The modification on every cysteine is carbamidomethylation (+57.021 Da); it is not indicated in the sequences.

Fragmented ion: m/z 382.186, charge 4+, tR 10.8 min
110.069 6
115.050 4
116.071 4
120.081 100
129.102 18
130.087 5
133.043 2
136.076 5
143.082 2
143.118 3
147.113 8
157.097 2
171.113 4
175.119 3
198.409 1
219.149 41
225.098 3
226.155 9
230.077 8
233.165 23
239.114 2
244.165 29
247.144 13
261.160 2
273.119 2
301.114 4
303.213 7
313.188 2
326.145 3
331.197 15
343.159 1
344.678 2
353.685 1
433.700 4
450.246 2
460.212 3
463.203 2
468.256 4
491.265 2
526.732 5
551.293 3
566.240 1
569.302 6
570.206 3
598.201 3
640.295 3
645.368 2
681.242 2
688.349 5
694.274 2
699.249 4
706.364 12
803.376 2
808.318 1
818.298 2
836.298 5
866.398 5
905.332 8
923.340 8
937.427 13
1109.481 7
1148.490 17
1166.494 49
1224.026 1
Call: VFLGGDACHTHSPK, secure
PTMs: only the fixed ones | Elemental formula: C66H100N20O20S | From protein: Phenol 2-monooxygenase (SMACR_06784, A0A8S8ZNQ0) | Taxon: Sordaria macrospora | Order not shown by the fragments: V1-F2
Matched peaks:
y1: 147.113
y2: 244.165
y3: 331.197
y4: 468.256
y5: 569.302
y6: 706.364
y6(2+): 353.685
y7: 866.398
y7(2+): 433.700
y8: 937.427
y9(2+): 526.732
y10: 1109.481
y11: 1166.494
y12(2+): 640.295
b2: 247.144
y1-18: 129.102
y1-17: 130.087
y2-18: 226.155
y3-18: 313.188
y3-18(2+): 157.097
y4-18: 450.246
y5-18: 551.293
y6-18: 688.349
y6-18(2+): 344.678
y8-18(2+): 460.212
y11-18: 1148.490
a2: 219.149
int(GG): 115.050
int(LG-28): 143.118
int(LG): 171.113
int(HS): 225.098
int(GGD): 230.077
int(FL-28): 233.165
int(HT): 239.114
int(FL): 261.160
int(GGDA): 301.114
int(THS): 326.145
int(LGGD): 343.159
int(HTHS): 463.203
H immonium: 110.069
F immonium: 120.081
C(cam) immonium: 133.043

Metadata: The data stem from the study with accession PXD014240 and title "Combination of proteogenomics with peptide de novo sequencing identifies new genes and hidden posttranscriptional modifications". Source species: Sordaria macrospora. Experimental condition: strain: R19027 (wild type); genotype: wild type; genome: PRJNA391581; material: mycelium; time: 7 days; medium: BMM liquid medium; method: trypsin digestion, pH 8. Digest: trypsin.